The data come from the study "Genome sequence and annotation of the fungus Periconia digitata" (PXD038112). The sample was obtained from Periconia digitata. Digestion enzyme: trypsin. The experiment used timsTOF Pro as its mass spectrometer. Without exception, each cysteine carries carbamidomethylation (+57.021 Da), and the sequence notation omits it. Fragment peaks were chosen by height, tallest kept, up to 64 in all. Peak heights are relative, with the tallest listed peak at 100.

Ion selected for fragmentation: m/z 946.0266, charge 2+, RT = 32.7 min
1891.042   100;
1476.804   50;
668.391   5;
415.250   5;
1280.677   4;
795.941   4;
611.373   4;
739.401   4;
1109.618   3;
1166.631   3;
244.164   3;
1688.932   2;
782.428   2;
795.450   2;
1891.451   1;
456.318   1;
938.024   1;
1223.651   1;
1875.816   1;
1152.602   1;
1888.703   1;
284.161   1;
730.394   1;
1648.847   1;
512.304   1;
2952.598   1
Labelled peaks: y2 +PK (244.16), y4 +LV (456.32), y11 (1109.62), y12 +G (1166.63), y13 +G (1223.65), y14 +G (1280.68), y16 +PV (1476.80), y17 2+ +L (795.45), y18 +V (1688.93), b4 (415.25), b5 +P (512.30), b6 +V (611.37), b7 +G (668.39), b9 +GG (782.43), b13 (1152.60), y16-NH3 2+ (730.39), b3-H2O (284.16), precursor (1891.04)
Leading candidate: TTVLPVGGGPDGTSPVLVPK (prob. 0.99)
Modifications: none
Monoisotopic mass: 1890.0462 Da
Precursor mass error: -4.0 ppm
Backbone bonds with an ion: 11 of 19
Organism: Periconia digitata
Neutral mass: 1890.039 Da
Residues whose order the peaks leave open: P10-T13, S14-V16, L17-V18, P19-K20